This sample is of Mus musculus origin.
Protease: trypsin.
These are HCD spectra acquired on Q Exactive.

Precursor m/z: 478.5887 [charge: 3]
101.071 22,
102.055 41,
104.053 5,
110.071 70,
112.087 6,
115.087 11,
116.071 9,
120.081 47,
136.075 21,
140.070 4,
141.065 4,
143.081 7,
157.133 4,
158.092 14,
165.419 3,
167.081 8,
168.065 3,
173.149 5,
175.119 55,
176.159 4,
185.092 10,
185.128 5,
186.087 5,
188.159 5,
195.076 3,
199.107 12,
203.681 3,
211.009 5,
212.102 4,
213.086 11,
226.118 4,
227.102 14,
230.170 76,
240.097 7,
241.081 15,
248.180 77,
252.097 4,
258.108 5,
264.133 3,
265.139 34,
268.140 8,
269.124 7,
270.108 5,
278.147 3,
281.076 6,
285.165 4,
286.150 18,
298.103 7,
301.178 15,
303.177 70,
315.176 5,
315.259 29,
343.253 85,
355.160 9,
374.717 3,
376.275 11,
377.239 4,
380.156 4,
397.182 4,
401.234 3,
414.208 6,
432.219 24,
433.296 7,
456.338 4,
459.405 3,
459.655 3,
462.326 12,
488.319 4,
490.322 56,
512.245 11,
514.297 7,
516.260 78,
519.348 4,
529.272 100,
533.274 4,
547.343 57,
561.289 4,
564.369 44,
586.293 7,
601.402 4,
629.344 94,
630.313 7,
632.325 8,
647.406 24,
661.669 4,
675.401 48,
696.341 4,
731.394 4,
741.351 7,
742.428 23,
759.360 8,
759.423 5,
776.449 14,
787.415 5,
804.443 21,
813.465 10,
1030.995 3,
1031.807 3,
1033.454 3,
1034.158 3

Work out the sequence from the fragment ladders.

The precursor ion (m/z 478.5887, charge 3+) has a neutral mass of 1432.744 Da.

y series, C-terminal residue first, counted from water plus a proton (19.018):
y1 175.119: +156.101 = R
y2 303.177: +128.058 = Q
y3 432.219: +129.042 = E
y4 529.272: +97.053 = P
y5 630.313: +101.041 = T
y6 759.360: +129.047 = E
MH+ - last y ion: 674.39 = an unresolved gap

In the b series, reading runs from the N-terminus and begins at a proton (1.007):
b1 343.253: +342.246 = L/I with the terminal +229.16
b2 490.322: +147.069 = F
b3 547.343: +57.021 = G
b4 675.401: +128.058 = Q
b5 804.443: +129.042 = E

The peptide [+229.1629]-LFGQETPEQR is the match, with a theoretical mass of 1432.751 Da. These steps cannot tell L from I.

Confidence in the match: 99%
Ions assigned: 529.272 y4 | 343.253 b1 | 230.170 tag ion | 303.177 y2 | 547.343 b3 | 490.322 b2 | 175.119 y1 | 675.401 b4 | 120.081 imm. F | 102.055 imm. E | 265.139 y4++ | 315.259 a1 | 432.219 y3 | 647.406 a4 | 101.071 imm. Q | 804.443 b5 | 286.150 y2-NH3 | 158.092 y1-NH3 | 227.102 internal PE | 776.449 a5 | 199.107 internal TP | 462.326 a2 | 512.245 y4-NH3 | 355.160 internal PEQ | 759.360 y6 | 630.313 y5 | 741.351 y6-H2O | 240.097 internal QE-H2O | 112.087 imm. R-NH3 | 414.208 y3-H2O | 186.087 internal GQ | 787.415 b5-NH3 | 258.108 internal QE | 285.165 y2-H2O | 519.348 a3